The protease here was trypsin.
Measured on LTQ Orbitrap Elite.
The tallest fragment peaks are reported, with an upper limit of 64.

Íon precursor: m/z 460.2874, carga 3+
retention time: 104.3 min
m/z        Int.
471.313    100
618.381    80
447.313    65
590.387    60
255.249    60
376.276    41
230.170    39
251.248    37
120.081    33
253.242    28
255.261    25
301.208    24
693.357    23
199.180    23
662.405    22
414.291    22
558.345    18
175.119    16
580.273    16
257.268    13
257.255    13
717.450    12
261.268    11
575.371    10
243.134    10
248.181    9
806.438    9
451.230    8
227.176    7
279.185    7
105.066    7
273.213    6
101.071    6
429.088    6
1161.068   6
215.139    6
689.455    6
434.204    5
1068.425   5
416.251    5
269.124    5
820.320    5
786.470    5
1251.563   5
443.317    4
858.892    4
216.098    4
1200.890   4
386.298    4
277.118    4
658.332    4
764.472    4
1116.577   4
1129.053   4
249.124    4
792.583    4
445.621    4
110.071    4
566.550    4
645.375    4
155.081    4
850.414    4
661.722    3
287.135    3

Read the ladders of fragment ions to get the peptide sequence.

A neutral mass of 1377.840 Da follows from the precursor at m/z 460.2874 with charge 3+.

Start at 19.018 (water plus a proton) and follow the y series from the C-terminus:
y1 376.276: +357.258 = K(+229.16)
y2 447.313: +71.037 = A
y3 575.371: +128.058 = Q
y4 662.405: +87.034 = S
Step from the last y ion to MH+: 716.44 = a gap (residues unknown)

b ladder, starting at 1.007 for a proton, read from the N-terminus:
b1 301.208: +300.201 = A with the terminal +229.16
b2 414.291: +113.083 = L/I
b3 471.313: +57.022 = G
b4 618.381: +147.068 = F
b5 717.450: +99.069 = V

This spectrum was matched to (tmt)-ALGFVSQAK(tmt), which has a computed mass of 1377.839 Da. The masses do not tell L from I, so that choice is not read from the ladders.

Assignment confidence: 99%
Fragment matches:
| m/z | ion |
|---|---|
| 101.071 | immonium Q |
| 120.081 | immonium F |
| 216.098 | int. SQ |
| 230.170 | tag ion |
| 269.124 | int. SQA-H2O |
| 273.213 | a1 |
| 287.135 | int. SQA |
| 301.208 | b1 |
| 376.276 | y1 |
| 386.298 | a2 |
| 414.291 | b2 |
| 443.317 | a3 |
| 447.313 | y2 |
| 471.313 | b3 |
| 558.345 | y3-NH3 |
| 575.371 | y3 |
| 590.387 | a4 |
| 618.381 | b4 |
| 645.375 | y4-NH3 |
| 662.405 | y4 |
| 689.455 | a5 |
| 717.450 | b5 |
| 786.470 | b6-H2O |